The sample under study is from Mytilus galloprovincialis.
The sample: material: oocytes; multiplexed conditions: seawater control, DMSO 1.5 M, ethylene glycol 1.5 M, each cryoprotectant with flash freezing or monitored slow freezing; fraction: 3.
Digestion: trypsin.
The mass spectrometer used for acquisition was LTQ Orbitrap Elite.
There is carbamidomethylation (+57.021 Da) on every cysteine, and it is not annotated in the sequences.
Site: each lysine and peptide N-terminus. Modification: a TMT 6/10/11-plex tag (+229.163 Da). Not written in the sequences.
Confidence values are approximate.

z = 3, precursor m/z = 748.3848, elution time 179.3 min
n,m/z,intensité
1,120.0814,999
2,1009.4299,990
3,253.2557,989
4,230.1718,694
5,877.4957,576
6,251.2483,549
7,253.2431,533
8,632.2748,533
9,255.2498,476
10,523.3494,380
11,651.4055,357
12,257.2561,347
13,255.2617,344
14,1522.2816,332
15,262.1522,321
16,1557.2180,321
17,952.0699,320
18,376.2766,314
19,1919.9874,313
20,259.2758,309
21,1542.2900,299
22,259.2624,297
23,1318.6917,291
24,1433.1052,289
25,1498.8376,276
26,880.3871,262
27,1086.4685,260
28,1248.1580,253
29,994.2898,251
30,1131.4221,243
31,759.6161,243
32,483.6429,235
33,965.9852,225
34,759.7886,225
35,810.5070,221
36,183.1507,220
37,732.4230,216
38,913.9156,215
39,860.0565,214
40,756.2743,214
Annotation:
376.2766: y1 +K
523.3494: y2 +F
651.4055: y3 +Q
877.4957: y5 +PE
632.2748: b4
880.3871: b6 +FT
1009.4299: b7 +E
120.0814: Imm-F
230.1718: tag ion
Best match: DDGDFTEFPLPEQFK (90%)
Mods: only the fixed ones | Precursor error: +5.6 ppm | Protein: Adenylyl cyclase-associated protein (MGAL_10B040903, A0A8B6D2D4) | Position in protein: 358-372 | Species: Mytilus galloprovincialis | Residues whose order the peaks leave open: D1-D4, F5-T6, F8-L10, P11-E12